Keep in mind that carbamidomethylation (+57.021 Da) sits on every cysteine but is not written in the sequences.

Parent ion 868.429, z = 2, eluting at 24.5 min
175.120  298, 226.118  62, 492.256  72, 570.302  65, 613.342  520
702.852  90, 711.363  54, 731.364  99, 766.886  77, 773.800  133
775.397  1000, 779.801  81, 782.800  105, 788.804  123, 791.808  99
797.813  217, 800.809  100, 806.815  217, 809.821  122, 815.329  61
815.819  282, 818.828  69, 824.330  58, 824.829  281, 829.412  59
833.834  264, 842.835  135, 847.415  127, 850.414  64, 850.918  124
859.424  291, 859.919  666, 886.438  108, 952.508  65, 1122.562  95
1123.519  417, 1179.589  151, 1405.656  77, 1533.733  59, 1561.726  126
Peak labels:
* 175.12 = y1
* 226.12 = int. PQ
* 570.30 = y11²⁺
* 613.34 = y6
* 702.85 = y14-NH3²⁺
* 711.36 = y14²⁺
* 731.36 = y15-NH3²⁺
* 766.89 = y16-NH3²⁺
* 775.40 = y16²⁺
* 829.41 = y8
* 850.41 = b9
* 859.42 = precursor-H2O²⁺
* 859.92 = precursor-NH3²⁺
* 886.44 = y9
* 1122.56 = y11-NH3
* 1123.52 = b12
* 1179.59 = y12-NH3
* 1405.66 = b15
* 1533.73 = a17
* 1561.73 = b17
Top candidate: GEAGPQGPRGSEGPQGVR (0.90)
Bond coverage: 8 of 17
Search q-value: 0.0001
From protein: Collagen alpha-1(I) chain (COL1A1, P02452)
Neutral mass: 1734.843 Da

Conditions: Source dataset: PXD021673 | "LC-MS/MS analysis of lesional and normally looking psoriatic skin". Organism: Homo sapiens. Cleaved with trypsin. Note that the data were acquired on Q Exactive with HCD fragmentation.